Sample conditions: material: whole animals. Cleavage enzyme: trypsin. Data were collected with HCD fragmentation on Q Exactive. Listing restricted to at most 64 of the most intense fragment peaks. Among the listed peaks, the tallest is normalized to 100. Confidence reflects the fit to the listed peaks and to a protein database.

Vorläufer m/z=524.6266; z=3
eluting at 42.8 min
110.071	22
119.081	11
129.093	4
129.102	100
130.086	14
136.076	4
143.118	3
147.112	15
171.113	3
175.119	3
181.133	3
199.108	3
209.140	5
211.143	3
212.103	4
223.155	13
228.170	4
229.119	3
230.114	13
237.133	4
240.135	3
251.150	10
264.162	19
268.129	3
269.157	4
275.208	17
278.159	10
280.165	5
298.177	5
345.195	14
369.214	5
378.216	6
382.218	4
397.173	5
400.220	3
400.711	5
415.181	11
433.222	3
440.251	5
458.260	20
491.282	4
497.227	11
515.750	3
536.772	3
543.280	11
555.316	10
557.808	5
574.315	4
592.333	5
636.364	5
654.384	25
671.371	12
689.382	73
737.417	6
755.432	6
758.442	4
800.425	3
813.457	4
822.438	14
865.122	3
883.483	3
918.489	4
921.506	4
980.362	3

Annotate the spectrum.
y1-H2O+	129.102
y6+	689.382
b6+	654.384
b4+	458.260
y2+	275.208
y1+	147.112
y6++	345.195
y1-NH3+	130.086
internal TQ	230.114
y6-H2O+	671.371
internal PTSEK	543.280
internal PTSE	415.181
b5+	555.316
b5++	278.159
b7++	378.216
b7+	755.432
b7-H2O+	737.417
b6-H2O+	636.364
y7-NH3++	400.711
internal TPV	298.177
b4-H2O+	440.251
b7-H2O++	369.214
internal TPV-H2O	280.165
y5+	592.333
y10++	557.808
y5-H2O+	574.315
b5-H2O++	269.157
y8+	918.489
internal TQ-H2O	212.103
y4+	491.282
b2+	228.170
y7-NH3+	800.425
internal TP	199.108
b8+	883.483
internal VE	229.119
y7-H2O++	400.220
b2-NH3+	211.143
internal TP-CO	171.113

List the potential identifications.
KVETPVTQPTSEKK (confidence 99%)

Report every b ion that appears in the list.
b2, b4, b5, b6, b7 and b8.